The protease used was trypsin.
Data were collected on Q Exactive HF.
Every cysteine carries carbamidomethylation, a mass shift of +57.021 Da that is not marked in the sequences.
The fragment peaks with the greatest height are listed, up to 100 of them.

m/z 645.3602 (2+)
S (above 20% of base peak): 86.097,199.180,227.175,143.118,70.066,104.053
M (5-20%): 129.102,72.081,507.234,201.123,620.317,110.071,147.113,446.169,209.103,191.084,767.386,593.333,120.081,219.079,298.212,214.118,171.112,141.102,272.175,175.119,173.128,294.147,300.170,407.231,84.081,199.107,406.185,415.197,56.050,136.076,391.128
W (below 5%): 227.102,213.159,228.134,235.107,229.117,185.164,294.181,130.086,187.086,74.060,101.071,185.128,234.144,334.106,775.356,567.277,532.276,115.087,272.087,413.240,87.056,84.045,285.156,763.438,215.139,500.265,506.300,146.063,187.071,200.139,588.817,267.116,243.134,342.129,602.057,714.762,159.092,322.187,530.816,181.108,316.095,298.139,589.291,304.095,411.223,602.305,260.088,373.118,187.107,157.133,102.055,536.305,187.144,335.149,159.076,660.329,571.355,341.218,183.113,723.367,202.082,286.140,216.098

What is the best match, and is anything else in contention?
1. ILADNGLSVIM(ox)K | secure

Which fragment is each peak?
72.081 imm(V) | 84.081 imm(K-NH3) | 86.097 imm(L/I) | 87.056 imm(N) | 104.053 imm(M) | 129.102 y1-H2O | 130.086 y1-NH3 | 143.118 internal GL-CO | 147.113 y1 | 157.133 internal LA-CO | 159.076 internal AD-CO | 171.112 internal GL | 173.128 internal LS-CO | 183.113 internal LS-H2O | 185.128 internal LA | 185.164 internal VI-CO | 187.071 internal AD | 187.107 internal SV | 199.180 a2 | 201.123 internal LS | 213.159 internal VI | 227.175 b2 | 285.156 internal NGL | 294.147 y2 | 298.212 b3 | 407.231 y3 | 413.240 b4 | 506.300 y4 | 532.276 y10²⁺ | 567.277 b6-NH3 | 588.817 y11²⁺ | 593.333 y5 | 763.438 y7 | 767.386 b8-NH3
Apparently also in the isolation window: MSDGMFLTACR, 2+, precursor 644.78. Ions: 175.119 y1 | 219.079 b2 | 334.106 b3 | 335.149 y2 | 391.128 b4 | 406.185 y3 | 507.234 y4 | 620.317 y5